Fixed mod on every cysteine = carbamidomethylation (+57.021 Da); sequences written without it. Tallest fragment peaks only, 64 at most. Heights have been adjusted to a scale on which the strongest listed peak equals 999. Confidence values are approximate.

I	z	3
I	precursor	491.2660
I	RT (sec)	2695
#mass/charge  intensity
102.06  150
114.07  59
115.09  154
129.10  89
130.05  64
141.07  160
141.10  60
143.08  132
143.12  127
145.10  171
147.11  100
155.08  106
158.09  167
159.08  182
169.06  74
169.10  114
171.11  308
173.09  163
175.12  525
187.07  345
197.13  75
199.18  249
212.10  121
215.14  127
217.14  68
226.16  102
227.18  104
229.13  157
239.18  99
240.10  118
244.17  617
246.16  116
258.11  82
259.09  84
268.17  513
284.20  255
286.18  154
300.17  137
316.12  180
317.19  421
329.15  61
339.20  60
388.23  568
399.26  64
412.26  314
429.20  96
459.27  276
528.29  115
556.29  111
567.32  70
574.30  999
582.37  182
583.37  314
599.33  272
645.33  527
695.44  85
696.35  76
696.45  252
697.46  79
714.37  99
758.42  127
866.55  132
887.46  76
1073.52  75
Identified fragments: imm E at 102.06, int(AA-CO) at 115.09, int(AA) at 143.08, int(LG-CO) at 143.12, a2 at 145.10, b2-H2O at 155.08, y1-NH3 at 158.09, int(GE-CO) at 159.08, int(GE-H2O) at 169.06, int(LG) at 171.11, b2 at 173.09, y1 at 175.12, int(GE) at 187.07, int(TL-H2O) at 197.13, int(LL-CO) at 199.18, int(TL) at 215.14, int(LL) at 227.18, y2-NH3 at 229.13, int(AS[Formyl]A-H2O) at 240.10, y2 at 246.16, int(AS[Formyl]A) at 258.11, int(EE) at 259.09, b3-H2O at 268.17, int(LLG) at 284.20, b3 at 286.18, y3-NH3 at 300.17, int(GEE) at 316.12, y3 at 317.19, int(AS[Formyl]AA) at 329.15, y4 at 388.23, b4 at 399.26, int(LGEE) at 429.20, y5 at 459.27, y6-H2O at 556.29, b6-H2O at 567.32, y6 at 574.30, y7 at 645.33, b7-H2O at 696.35, b7 at 714.37, y8 at 758.42, y9 at 887.46, y11 at 1073.52
Top candidate: ATLLGEELAS[Formyl]AAAAR
Conf.: 0.90
PTMs: formylation on S10; Chemical formula: C62H106N18O23; Calculated mass: 1470.7678 Da; Error: +5.7 ppm; Explained intensity: 71%; Protein: Calcium-binding and coiled-coil domain-containing protein 1 (CALCOCO1, Q9P1Z2); Location: 359-373

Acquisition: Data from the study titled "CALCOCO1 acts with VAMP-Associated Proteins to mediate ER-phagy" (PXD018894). Species sampled: Homo sapiens. The proteins underwent trypsin digestion. Fragment spectra were generated by HCD and measured on Q Exactive.